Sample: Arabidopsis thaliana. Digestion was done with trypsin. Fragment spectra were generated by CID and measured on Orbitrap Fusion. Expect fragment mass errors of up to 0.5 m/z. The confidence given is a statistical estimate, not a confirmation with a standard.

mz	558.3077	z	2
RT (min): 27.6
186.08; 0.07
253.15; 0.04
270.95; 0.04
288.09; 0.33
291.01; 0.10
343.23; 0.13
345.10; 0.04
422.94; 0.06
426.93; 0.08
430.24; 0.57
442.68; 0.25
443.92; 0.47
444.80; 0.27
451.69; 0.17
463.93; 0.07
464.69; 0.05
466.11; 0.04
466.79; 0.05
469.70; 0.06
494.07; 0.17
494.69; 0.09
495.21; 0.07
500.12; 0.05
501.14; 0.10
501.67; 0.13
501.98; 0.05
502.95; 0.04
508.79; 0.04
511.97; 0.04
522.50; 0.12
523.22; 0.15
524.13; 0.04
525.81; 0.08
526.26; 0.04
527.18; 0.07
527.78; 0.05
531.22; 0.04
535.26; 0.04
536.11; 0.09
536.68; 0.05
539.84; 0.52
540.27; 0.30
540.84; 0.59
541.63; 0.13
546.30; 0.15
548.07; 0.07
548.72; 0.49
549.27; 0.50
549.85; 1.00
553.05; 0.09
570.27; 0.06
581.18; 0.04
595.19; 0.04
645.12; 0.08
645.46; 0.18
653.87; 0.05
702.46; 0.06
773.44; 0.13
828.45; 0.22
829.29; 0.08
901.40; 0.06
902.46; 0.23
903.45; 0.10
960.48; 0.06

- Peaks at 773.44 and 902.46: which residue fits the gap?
  The distance between the peaks is 129.02, which fits the residue mass of glutamate (E), 129.04.

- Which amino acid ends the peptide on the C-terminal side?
  Arginine, symbol R.

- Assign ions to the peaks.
  288.09	y2
546.30	y4
645.46	y5
773.44	y6
902.46	y7
451.69	y7²⁺
343.23	b3
570.27	b5
828.45	b7
186.08	a2
549.27	prec-H2O²⁺
829.29	b7 isotope
903.45	y7 isotope

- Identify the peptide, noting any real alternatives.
  NVEKVEEIR
Confidence in the match: very high

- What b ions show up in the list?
  b3, b5 and b7.

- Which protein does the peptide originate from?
  Chorismate synthase (CBE1, Q56YR0), residues 464 to 472; it is shared, with other genes numbering 5.